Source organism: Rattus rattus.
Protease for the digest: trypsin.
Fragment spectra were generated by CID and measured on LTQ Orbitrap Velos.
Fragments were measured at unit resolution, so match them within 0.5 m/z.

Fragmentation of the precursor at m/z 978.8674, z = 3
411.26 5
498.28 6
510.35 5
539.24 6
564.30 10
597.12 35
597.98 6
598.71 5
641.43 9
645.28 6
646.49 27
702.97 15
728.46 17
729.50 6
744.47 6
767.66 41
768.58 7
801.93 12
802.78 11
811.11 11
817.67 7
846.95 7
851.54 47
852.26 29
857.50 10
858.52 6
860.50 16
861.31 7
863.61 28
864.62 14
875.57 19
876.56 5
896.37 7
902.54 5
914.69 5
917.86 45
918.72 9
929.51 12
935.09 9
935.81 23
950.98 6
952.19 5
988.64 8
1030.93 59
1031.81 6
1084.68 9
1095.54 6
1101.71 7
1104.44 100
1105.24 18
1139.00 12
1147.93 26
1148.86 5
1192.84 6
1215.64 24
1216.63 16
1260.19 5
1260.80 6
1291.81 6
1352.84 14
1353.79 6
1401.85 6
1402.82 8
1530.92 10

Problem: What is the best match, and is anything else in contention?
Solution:
1. (+304.21)-RNELFLDVLESVNLLM(+15.99)SPQGQVL, probability 99%

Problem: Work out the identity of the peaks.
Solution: 641.43 -> y6, 728.46 -> y7, 875.57 -> y8, 988.64 -> y9, 1101.71 -> y10, 1215.64 -> y11, 1401.85 -> y13, 1530.92 -> y14, 817.67 -> b4, 1192.84 -> b7, 597.12 -> b7(2+), 1291.81 -> b8, 646.49 -> b8(2+), 702.97 -> b9(2+), 767.66 -> b10(2+), 811.11 -> b11(2+), 860.50 -> b12(2+), 917.86 -> b13(2+), 1030.93 -> b15(2+), 1104.44 -> b16(2+), 1147.93 -> b17(2+), 1260.19 -> b19(2+), 1352.84 -> b21(2+), 857.50 -> y8-18, 1084.68 -> y10-17, 801.93 -> b11-18(2+), 851.54 -> b12-18(2+), 729.50 -> y7 isotope, 876.56 -> y8 isotope, 1216.63 -> y11 isotope

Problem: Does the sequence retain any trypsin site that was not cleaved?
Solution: Cleavage did not occur after R1; the total is 1.